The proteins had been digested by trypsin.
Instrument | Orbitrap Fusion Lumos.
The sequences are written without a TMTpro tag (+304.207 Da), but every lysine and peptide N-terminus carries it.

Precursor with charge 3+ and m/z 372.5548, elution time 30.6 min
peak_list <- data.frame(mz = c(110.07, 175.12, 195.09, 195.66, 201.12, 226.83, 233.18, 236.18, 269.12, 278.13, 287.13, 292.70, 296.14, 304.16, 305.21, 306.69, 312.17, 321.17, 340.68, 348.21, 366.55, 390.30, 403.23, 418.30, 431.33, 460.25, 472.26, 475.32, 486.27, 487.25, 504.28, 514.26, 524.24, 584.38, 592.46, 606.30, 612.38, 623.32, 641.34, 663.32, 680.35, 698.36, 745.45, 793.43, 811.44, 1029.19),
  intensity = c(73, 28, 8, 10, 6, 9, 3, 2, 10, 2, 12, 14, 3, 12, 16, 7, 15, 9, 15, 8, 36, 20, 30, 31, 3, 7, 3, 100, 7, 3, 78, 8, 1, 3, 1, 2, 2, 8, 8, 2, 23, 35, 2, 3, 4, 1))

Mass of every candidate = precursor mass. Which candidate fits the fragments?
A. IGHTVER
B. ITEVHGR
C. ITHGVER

Answer: A (IGHTVER). b and y ions with a match: 11 for A, 3 for B and 6 for C.

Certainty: 99%
Explained peaks:
| m/z | ion |
|---|---|
| 110.07 | immonium H |
| 175.12 | y1 |
| 195.09 | int GH |
| 201.12 | int TV |
| 278.13 | int GHT-H2O |
| 287.13 | y2-NH3 |
| 296.14 | int GHT |
| 304.16 | y2 |
| 305.21 | whole tag |
| 306.69 | b3 2+ |
| 312.17 | y5-H2O 2+ |
| 321.17 | y5 2+ |
| 340.68 | y6-H2O 2+ |
| 348.21 | b4-H2O 2+ |
| 366.55 | precursor-H2O 3+ |
| 390.30 | a1 |
| 403.23 | y3 |
| 418.30 | b1 |
| 475.32 | b2 |
| 486.27 | y4-H2O |
| 487.25 | y4-NH3 |
| 504.28 | y4 |
| 584.38 | a3 |
| 612.38 | b3 |
| 623.32 | y5-H2O |
| 641.34 | y5 |
| 680.35 | y6-H2O |
| 698.36 | y6 |